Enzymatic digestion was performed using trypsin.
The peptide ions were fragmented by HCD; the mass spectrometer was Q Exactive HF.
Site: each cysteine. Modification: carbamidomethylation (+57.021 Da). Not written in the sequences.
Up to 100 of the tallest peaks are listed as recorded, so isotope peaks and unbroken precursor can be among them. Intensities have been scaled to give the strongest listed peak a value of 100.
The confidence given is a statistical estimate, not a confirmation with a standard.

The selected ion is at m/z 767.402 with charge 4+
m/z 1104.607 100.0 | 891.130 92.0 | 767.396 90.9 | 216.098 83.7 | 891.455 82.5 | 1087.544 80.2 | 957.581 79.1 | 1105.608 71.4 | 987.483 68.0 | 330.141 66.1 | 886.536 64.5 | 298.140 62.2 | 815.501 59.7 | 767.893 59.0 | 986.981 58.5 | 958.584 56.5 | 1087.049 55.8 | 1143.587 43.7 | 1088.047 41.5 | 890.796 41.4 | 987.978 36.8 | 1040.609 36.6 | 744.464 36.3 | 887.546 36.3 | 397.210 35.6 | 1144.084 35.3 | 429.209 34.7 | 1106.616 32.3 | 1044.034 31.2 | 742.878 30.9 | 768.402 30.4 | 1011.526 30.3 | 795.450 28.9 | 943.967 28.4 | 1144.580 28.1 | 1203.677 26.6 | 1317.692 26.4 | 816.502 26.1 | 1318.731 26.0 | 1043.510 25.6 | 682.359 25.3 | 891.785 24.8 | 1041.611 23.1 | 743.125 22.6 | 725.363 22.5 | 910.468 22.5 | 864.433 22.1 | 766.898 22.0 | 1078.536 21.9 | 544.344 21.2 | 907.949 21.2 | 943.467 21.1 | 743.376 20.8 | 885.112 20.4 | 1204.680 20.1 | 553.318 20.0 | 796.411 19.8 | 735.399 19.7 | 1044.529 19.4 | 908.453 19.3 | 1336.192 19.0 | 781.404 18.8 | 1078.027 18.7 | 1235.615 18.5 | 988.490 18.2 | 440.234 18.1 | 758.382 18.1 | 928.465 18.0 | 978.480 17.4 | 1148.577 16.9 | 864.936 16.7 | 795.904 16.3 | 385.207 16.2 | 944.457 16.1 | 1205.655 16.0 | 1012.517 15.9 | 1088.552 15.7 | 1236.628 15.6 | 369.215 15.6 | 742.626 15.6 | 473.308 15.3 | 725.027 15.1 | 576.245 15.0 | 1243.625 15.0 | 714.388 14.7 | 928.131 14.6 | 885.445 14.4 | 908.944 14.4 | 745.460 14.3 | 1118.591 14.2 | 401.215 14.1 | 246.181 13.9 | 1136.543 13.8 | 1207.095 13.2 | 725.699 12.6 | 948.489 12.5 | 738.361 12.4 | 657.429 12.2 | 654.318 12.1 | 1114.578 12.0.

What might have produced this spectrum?
- VPAEPSSLLSLSASHNQLSHTDLELHQR - 0.99

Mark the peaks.
y24³⁺ iso1	891.130
precursor⁴⁺	767.396
y19²⁺ iso1	1087.544
y17²⁺ iso1	987.483
int(PAE)	298.140
y17²⁺	986.981
y19²⁺	1087.049
y20²⁺	1143.587
y19²⁺ iso2	1088.047
y24³⁺	890.796
y17²⁺ iso2	987.978
b4	397.210
y20²⁺ iso1	1144.084
y27⁴⁺ iso1	742.878
y8	1011.526
y6	795.450
y16²⁺ iso1	943.967
y20²⁺ iso2	1144.580
y18²⁺	1043.510
y5	682.359
y27⁴⁺ iso2	743.125
y19³⁺ iso1	725.363
y7	910.468
y14²⁺	864.433
y19-H2O²⁺ iso1	1078.536
y15²⁺	907.949
y16²⁺	943.467
y27⁴⁺ iso3	743.376
y4	553.318
b16²⁺ iso1	796.411
y15²⁺ iso1	908.453
b8	781.404
y19-H2O²⁺	1078.027
y10	1235.615
y3	440.234
y17-NH3²⁺	978.480
y9	1148.577
y14²⁺ iso1	864.936
b16²⁺	795.904
int(PSSL)	385.207
y19²⁺ iso3	1088.552
y10 iso1	1236.628
a4	369.215
y27⁴⁺	742.626
y19³⁺	725.027
y22²⁺	1243.625
b22²⁺	1136.543
y19³⁺ iso2	725.699